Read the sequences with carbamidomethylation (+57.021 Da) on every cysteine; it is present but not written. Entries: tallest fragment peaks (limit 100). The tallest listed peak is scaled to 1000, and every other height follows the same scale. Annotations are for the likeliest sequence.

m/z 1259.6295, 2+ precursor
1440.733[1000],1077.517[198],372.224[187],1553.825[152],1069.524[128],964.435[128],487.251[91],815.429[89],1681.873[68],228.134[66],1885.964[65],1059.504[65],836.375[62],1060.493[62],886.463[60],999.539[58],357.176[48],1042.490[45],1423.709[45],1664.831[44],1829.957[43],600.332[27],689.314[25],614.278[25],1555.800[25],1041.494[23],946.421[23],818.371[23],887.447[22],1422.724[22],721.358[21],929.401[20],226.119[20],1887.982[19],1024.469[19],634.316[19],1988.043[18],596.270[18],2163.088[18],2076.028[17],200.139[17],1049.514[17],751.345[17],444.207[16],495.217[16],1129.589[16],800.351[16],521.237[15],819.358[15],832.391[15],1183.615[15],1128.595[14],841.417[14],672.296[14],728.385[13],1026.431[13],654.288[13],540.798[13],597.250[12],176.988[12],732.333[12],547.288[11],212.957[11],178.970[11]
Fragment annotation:
m/z 372.224: y3
m/z 487.251: y4
m/z 600.332: y5
m/z 728.385: y6
m/z 815.429: y7
m/z 886.463: y8
m/z 999.539: y9
m/z 1128.595: y10
m/z 1440.733: y13
m/z 1553.825: y14
m/z 1681.873: y15
m/z 1885.964: y17
m/z 228.134: b2
m/z 357.176: b3
m/z 444.207: b4
m/z 689.314: b7
m/z 836.375: b8
m/z 964.435: b9
m/z 1077.517: b10
m/z 1422.724: y13-H2O
m/z 1423.709: y13-NH3
m/z 1664.831: y15-NH3
m/z 614.278: b6-H2O
m/z 818.371: b8-H2O
m/z 819.358: b8-NH3
m/z 946.421: b9-H2O
m/z 1059.504: b10-H2O
m/z 1060.493: b10-NH3
m/z 200.139: a2
m/z 226.119: internal PQ
m/z 1129.589: y10 iso1
Leading candidate: NLESSTGFQIPSQELASQIDPQK isolated at M+1 (confidence 90%)
Molecular formula: C108H173N29O40; Calculated mass: 2516.2395 Da; Intensity explained: 80%; Bond coverage: 16 of 22; From protein: Zinc finger protein 281 (ZNF281, Q9Y2X9); Residues: 796-818; Species: Homo sapiens; Precursor neutral mass: 2517.244 Da (M+1 peak); Order not shown by the fragments: N1-L2, S5-T6, P11-Q13, P21-K23

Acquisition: The sample originates from Homo sapiens. Sample details: strain: U2OS; treatment: hydroxyurea; time: 2 h; extract: His10-SUMO-2 conjugate purification (denaturing). The protease here was trypsin. Dissociation method: HCD.